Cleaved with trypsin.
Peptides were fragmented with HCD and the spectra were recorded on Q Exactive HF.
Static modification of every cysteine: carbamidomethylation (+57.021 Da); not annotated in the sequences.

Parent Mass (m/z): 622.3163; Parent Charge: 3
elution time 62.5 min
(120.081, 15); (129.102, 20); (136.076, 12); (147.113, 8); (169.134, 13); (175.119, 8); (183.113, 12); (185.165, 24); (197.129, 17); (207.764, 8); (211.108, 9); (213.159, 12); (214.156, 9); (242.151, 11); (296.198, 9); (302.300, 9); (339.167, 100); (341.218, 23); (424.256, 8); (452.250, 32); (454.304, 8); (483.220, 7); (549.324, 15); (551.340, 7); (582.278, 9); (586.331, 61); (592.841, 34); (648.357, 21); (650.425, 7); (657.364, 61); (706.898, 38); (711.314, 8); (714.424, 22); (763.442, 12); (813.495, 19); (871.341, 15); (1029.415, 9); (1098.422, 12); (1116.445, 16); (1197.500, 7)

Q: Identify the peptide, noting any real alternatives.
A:
- VLQLPVVSGTCECFQK	99%

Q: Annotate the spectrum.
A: [(120.08, "immonium F"), (129.10, "y1-18"), (147.11, "y1"), (185.17, "a2"), (213.16, "b2"), (296.20, "PVV internal"), (341.22, "b3"), (454.30, "b4"), (582.28, "y4"), (650.43, "b6"), (711.31, "y5"), (871.34, "y6"), (1029.42, "y8"), (1116.45, "y9"), (1197.50, "y10-18")]

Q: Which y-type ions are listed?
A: y1, y4, y5, y6, y8 and y9.